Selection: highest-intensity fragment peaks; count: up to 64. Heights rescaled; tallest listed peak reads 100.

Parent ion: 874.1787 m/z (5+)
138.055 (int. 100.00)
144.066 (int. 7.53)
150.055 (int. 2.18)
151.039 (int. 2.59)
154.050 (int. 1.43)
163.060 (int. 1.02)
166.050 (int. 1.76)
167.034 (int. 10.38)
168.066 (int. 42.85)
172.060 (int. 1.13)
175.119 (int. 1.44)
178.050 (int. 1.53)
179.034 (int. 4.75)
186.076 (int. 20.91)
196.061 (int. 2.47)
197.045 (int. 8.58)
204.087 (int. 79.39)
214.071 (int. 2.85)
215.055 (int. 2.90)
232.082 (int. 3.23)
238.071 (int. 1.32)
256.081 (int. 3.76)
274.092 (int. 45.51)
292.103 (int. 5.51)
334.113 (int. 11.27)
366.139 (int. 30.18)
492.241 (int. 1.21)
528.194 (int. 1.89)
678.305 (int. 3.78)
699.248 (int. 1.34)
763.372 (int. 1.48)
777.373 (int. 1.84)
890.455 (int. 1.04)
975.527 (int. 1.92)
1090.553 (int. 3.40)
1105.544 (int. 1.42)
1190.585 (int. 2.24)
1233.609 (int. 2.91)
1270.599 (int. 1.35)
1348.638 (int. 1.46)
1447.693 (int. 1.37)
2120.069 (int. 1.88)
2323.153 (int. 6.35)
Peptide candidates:
1) YKGTAGNALVDGASQLVGEN[+2245.7990]R picked at isotope +1 (0.90)
Molecular formula: C175H285N35O93
Monoisotopic mass: 4364.8648 Da
Bond coverage: 4 of 20
Source protein: Fibrinogen beta chain (FGB, F6PH38)
Organism: Equus caballus
Observed mass: 4365.857 Da (M+1 peak)
Order not fixed by the main ion series: Y1-A8, L9-V10, G12-N20
Assignments:
* 138.055 = HexNAc fragment
* 204.087 = HexNAc
* 274.092 = NeuAc-H2O
* 168.066 = HexNAc-2H2O
* 366.139 = HexHexNAc
* 186.076 = HexNAc-H2O
* 144.066 = HexNAc fragment
* 2323.153 = Y1
* 292.103 = NeuAc
* 1090.553 = b11
* 975.527 = b10
* 528.194 = Hex2HexNAc
* 2120.069 = Y0
* 763.372 = b8
* 175.119 = y1

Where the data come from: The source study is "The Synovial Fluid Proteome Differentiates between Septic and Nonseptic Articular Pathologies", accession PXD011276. The sample under study is from Equus caballus. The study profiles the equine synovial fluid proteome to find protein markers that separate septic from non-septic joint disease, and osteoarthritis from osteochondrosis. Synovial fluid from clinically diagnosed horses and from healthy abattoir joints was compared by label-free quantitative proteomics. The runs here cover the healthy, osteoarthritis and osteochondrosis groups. Sample details: material: synovial fluid; health: osteoarthritis; extract: ProteoMiner low-abundance protein enrichment, on-bead tryptic digest. Cleaved with trypsin. Acquisition instrument: Q Exactive.